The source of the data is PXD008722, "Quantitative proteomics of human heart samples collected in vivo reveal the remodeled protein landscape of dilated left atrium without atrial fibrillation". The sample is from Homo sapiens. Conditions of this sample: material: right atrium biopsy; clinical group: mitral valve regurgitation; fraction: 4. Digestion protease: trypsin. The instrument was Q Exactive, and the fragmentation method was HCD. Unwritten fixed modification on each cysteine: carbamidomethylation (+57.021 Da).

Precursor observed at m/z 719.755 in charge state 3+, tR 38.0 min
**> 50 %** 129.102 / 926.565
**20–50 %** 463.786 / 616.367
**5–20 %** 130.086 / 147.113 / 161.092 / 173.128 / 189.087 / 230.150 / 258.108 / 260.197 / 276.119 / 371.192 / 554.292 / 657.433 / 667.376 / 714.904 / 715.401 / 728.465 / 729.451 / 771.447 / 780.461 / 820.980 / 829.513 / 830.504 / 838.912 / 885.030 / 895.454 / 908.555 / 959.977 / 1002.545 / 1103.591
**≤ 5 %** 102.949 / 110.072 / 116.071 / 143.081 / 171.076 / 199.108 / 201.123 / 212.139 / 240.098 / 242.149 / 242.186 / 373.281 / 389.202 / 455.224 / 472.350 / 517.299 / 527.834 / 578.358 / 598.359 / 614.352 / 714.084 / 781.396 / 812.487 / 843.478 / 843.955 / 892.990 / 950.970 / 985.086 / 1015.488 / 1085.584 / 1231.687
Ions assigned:
ion	m/z
y(1)-H2O	129.102
y(1)-NH3	130.086
y(1)	147.113
a(2)	161.092
b(2)-H2O	171.076
internal-SI-CO	173.128
b(2)	189.087
internal-PT	199.108
internal-SI	201.123
internal-TK-H2O	212.139
internal-TK	230.150
y(2)-H2O	242.186
b(3)-H2O	258.108
y(2)	260.197
b(3)	276.119
b(4)-H2O	371.192
y(3)	373.281
b(4)	389.202
internal-PTAGQ	455.224
y(9)(2+)	463.786
y(4)	472.350
b(5)	517.299
y(10)(2+)	527.834
internal-PTAGQV	554.292
y(11)(2+)	578.358
b(6)-H2O	598.359
b(6)	616.367
y(6)	657.433
precursor-NH3(3+)	714.084
y(14)(2+)	714.904
b(14)(2+)	715.401
y(7)	728.465
b(7)	729.451
y(15)(2+)	771.447
b(8)-H2O	812.487
y(16)(2+)	820.980
y(8)	829.513
b(8)	830.504
y(17)(2+)	885.030
b(18)(2+)	892.990
y(9)-H2O	908.555
y(9)	926.565
y(19)(2+)	985.086
b(10)	1002.545
b(11)-H2O	1085.584
b(11)	1103.591
b(12)	1231.687
Best candidate: STSIKVITGDTKPTAGQVLLK
Confidence: firm, 99%
Mods: none | Elemental formula: C95H169N25O31 | Bonds covered: 17 of 20 | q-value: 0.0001 | Observed mass: 2156.243 Da